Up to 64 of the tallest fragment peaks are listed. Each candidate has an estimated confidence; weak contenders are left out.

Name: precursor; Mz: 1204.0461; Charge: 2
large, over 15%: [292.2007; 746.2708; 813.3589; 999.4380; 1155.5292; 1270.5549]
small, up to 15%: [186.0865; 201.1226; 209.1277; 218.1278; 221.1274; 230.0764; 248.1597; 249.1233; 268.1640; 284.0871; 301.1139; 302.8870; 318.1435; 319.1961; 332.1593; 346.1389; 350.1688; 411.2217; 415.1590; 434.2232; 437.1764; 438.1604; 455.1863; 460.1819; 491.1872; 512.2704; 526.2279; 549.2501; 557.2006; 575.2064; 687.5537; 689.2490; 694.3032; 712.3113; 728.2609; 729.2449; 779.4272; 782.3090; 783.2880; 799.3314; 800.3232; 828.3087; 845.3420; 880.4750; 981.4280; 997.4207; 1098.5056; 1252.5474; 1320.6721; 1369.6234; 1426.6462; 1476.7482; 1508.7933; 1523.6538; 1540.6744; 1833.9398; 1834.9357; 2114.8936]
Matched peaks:
248.1597 → y2 +TK
319.1961 → y3 +A
434.2232 → y4 +D
549.2501 → y5 +D
712.3113 → y6 +Y
813.3589 → y7 +T
999.4380 → y8 +W
1098.5056 → y9 +V
1155.5292 → y10 +G
1270.5549 → y11 +D
1369.6234 → y12 +V
1426.6462 → y13 +G
1540.6744 → y14 +N
1252.5474 → b11
694.3032 → y6-H2O
1523.6538 → y14-NH3
2114.8936 → y19-NH3
301.1139 → int AND
415.1590 → int ANDN
What it could be:
1. FKQYANDNGVDGVWTYDDATK - confident
Calculated mass: 2406.0764 Da | Intensity explained: 39% | Backbone bonds with an ion: 13 of 20 | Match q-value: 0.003 | Protein match: Immunoglobulin G-binding protein G (spg, P06654) | Position in protein: 326-346 | Termini: one end was not made by the enzyme | Residues whose order the peaks leave open: F1-D7, T20-K21

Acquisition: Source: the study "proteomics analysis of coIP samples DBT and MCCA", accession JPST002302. organism=Mus musculus. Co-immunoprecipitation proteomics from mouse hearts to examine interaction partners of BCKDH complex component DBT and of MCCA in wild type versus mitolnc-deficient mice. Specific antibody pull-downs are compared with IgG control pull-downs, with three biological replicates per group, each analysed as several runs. Sample conditions: genotype: wild type; treatment: anti-DBT antibody pull-down. Digestion was done with trypsin. These are HCD spectra acquired on Q Exactive.